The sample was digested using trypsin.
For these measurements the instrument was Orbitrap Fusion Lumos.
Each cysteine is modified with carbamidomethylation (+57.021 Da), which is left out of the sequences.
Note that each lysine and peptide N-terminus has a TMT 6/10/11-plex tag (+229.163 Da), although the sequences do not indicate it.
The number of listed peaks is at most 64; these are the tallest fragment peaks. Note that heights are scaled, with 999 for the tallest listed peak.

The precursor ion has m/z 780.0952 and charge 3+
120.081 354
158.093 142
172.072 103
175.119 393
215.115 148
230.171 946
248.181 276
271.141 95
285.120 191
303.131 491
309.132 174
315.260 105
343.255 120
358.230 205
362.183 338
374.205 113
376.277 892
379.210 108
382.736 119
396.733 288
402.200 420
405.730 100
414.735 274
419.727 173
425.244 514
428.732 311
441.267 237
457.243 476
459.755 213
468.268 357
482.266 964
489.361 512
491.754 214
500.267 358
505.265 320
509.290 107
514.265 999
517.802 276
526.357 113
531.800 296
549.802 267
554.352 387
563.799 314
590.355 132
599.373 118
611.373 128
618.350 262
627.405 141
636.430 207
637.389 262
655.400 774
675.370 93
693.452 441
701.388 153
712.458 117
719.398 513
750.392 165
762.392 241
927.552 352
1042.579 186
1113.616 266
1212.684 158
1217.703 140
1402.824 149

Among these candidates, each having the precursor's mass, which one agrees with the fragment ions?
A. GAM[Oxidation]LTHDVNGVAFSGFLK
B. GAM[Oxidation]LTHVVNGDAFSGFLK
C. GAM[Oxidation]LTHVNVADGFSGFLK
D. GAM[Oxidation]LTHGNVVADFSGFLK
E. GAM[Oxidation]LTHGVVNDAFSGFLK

Answer: D
b and y ions matched: 10 for A, 11 for B, 10 for C, 16 for D and 12 for E.

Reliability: high
Peak assignments: 514.265 is b8^2 | 230.171 is tag ion | 376.277 is y1 | 655.400 is b5-CH4SO | 719.398 is b5 | 489.361 is y2 | 457.243 is b7^2 | 693.452 is y4 | 554.352 is b4-CH4SO | 120.081 is F immonium | 927.552 is y6 | 505.265 is b3 | 563.799 is b9^2 | 428.732 is b6^2 | 1113.616 is y8 | 618.350 is b4 | 441.267 is b3-CH4SO | 636.430 is y3 | 358.230 is b2 | 1042.579 is y7 | 309.132 is int(HGN) | 419.727 is b6-H2O^2 | 1212.684 is y9 | 701.388 is b5-H2O | 590.355 is a4 | 271.141 is int(GNV)